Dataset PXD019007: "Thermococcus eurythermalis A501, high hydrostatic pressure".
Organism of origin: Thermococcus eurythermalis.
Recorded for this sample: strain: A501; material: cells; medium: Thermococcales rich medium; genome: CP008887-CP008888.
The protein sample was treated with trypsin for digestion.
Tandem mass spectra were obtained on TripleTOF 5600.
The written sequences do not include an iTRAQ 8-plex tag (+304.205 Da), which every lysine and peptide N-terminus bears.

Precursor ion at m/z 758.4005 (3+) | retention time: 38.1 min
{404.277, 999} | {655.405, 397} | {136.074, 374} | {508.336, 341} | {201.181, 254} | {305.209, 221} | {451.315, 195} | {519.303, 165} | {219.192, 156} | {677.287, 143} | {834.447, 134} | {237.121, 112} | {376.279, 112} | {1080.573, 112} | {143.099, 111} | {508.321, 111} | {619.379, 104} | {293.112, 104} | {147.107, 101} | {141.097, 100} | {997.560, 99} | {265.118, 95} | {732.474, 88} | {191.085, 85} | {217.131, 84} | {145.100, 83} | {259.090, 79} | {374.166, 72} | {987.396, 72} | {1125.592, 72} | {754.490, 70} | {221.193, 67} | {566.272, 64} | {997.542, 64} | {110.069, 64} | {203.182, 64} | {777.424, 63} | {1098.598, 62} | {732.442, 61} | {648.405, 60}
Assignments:
m/z 451.32: y1 +K
m/z 508.34: y2 +G
m/z 655.41: y3 +F
m/z 754.49: y4 +V
m/z 404.28: b1 +V
m/z 648.41: b3 +PF
m/z 997.54: b6 +EGY
m/z 1098.60: b7 +T
m/z 1080.57: b7-H2O
m/z 376.28: a1
m/z 237.12: YT-CO internal
m/z 265.12: YT internal
m/z 293.11: YE internal
m/z 136.07: Imm-Y
Putative IDs:
1) VPFEGYTYEEVFGK (99%)
Modified residues: only the fixed ones
Elemental formula: C94[13C]14H157N21[15N]2O30
Theoretical neutral mass: 2272.1877 Da
Precursor error: -3.5 ppm
Bond coverage: 8 of 13
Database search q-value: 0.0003
Protein match: Serine/threonine protein kinase (TEU_08220, A0A097QV13)
Taxon: Thermococcus eurythermalis
Observed mass: 2272.180 Da
Order not fixed by the main ion series: P2-F3, E4-Y6, Y8-E10